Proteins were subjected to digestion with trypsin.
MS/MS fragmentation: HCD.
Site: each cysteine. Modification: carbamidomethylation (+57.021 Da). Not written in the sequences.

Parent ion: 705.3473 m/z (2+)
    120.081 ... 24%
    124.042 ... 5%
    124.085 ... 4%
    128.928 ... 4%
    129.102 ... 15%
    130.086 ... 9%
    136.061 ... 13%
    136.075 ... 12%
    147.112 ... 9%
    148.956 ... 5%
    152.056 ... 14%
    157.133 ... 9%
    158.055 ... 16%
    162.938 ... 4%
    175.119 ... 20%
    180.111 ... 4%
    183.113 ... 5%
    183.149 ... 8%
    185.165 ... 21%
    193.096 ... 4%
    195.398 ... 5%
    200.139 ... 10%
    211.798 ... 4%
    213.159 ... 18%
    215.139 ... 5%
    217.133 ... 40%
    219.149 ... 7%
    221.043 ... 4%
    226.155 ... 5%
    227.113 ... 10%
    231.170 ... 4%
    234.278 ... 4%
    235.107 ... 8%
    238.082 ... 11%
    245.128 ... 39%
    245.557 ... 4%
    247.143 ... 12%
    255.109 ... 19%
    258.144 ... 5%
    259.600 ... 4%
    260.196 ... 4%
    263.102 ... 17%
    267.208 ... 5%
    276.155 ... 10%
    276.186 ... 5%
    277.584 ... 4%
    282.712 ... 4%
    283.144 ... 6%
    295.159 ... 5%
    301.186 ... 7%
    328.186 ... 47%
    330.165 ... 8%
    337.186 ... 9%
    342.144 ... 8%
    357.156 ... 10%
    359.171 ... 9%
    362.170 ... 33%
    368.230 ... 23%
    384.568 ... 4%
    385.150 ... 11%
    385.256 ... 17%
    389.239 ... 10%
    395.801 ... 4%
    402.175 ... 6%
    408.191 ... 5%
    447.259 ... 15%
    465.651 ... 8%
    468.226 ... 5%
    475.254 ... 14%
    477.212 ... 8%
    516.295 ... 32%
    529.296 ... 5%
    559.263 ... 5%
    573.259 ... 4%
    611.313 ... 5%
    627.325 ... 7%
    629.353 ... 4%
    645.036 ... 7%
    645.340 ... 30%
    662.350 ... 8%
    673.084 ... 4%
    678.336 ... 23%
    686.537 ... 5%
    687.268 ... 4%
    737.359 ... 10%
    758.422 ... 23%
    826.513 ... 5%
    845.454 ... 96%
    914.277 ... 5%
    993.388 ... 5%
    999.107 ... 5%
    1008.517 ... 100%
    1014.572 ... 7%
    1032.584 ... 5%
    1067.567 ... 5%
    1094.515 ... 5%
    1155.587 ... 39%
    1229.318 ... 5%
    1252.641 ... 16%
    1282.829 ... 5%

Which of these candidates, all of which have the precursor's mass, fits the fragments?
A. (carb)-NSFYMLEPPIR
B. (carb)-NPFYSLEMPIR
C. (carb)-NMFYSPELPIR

The answer is (carb)-NPFYSLEMPIR, option B. Compare the matched b and y ions: 4 for A, 12 for B and 4 for C.

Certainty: confident
Interpreted peaks:
mz,ion
1008.517,y8
845.454,y7
217.133,int PF-CO
1155.587,y9
245.128,int PF
516.295,y4
645.340,y5
120.081,imm(F)
368.230,y3-NH3
758.422,y6
175.119,y1
255.109,b2
385.256,y3
1252.641,y10
158.055,b1
136.075,imm(Y)
385.150,b3-NH3
238.082,b2-NH3
227.113,a2
330.165,int SLE
627.325,y5-H2O
402.175,b3
408.191,int PFY